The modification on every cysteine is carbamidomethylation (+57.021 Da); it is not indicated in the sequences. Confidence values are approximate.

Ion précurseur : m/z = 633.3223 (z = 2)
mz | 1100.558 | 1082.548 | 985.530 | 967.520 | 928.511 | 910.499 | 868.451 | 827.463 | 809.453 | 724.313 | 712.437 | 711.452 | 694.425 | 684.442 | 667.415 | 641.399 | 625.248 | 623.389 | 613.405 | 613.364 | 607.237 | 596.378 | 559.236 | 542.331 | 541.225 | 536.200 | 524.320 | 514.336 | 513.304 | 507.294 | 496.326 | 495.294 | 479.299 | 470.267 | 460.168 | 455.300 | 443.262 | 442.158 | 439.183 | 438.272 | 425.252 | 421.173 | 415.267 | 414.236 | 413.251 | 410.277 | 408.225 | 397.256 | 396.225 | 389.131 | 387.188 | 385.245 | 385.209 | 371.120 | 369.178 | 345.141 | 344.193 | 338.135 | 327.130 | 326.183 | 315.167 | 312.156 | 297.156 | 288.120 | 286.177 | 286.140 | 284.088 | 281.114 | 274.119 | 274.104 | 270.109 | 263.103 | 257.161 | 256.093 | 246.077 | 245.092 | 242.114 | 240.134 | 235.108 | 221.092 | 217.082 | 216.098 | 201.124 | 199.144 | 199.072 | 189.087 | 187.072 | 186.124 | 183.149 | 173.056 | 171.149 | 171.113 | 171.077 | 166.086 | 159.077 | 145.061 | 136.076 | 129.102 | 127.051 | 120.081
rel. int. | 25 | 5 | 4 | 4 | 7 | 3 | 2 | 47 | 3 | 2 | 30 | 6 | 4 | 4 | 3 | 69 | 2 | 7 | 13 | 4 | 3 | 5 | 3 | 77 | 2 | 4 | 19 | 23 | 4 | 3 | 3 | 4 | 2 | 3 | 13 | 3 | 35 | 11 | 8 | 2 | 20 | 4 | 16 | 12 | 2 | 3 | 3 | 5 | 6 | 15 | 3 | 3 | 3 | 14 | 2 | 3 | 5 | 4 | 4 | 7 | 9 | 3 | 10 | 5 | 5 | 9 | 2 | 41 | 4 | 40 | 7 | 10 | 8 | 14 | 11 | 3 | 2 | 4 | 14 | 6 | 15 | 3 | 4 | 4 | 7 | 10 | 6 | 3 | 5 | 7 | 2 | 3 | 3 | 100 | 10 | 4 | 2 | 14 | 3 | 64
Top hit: KGASVVVADTGDF
Match probability: 99%
Modifications: none; Calculated mass: 1264.6299 Da; Mass error: +0.1 ppm; Share of listed intensity explained: 82%; Bond coverage: 11 of 12; Taxon: Caenorhabditis elegans; Measured neutral mass: 1264.630 Da; Order not fixed by the main ion series: K1-G2
Labelled peaks: 166.086: y1 | 281.114: y2 | 338.135: y3 | 439.183: y4 | 625.248: y6 | 724.313: y7 | 186.124: b2 | 257.161: b3 | 344.193: b4 | 443.262: b5 | 542.331: b6 | 641.399: b7 | 712.437: b8 | 827.463: b9 | 414.236: b9++ | 928.511: b10 | 985.530: b11 | 1100.558: b12 | 263.103: y2-H2O | 421.173: y4-H2O | 536.200: y5-H2O | 607.237: y6-H2O | 240.134: b3-NH3 | 326.183: b4-H2O | 425.252: b5-H2O | 524.320: b6-H2O | 623.389: b7-H2O | 694.425: b8-H2O | 809.453: b9-H2O | 910.499: b10-H2O | 967.520: b11-H2O | 1082.548: b12-H2O | 415.267: a5 | 514.336: a6 | 613.405: a7 | 684.442: a8 | 145.061: int GD-CO | 159.077: int AS | 171.113: int VA | 171.149: int VV-CO | 173.056: int GD | 187.072: int AD | 189.087: int DT-CO | 199.072: int DT-H2O | 199.144: int VV | 216.098: int GAS | 217.082: int DT | 256.093: int DTG-H2O | 270.109: int ADT-H2O | 274.104: int DTG | 286.140: int VAD | 286.177: int SVV | 288.120: int ADT | 315.167: int GASV | 345.141: int ADTG | 385.209: int VVAD | 385.245: int SVVV | 387.188: int VADT | 389.131: int DTGD | 120.081: immonium F

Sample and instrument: Species sampled: Caenorhabditis elegans. Conditions of this sample: strain: syp-4::ha(ie29); gfp::cosa-1(meIs8); genotype: HA-tagged SYP-4, GFP-tagged COSA-1; material: meiotic nuclei from germline; time: young adult (48 hours after L1); medium: peptone-enriched nematode growth medium with E. coli OP50; treatment: bait: anti-HA antibody (SYP-4::HA); extract: anti-HA immunoprecipitation, in-gel digestion. Digestion enzyme: chymotrypsin.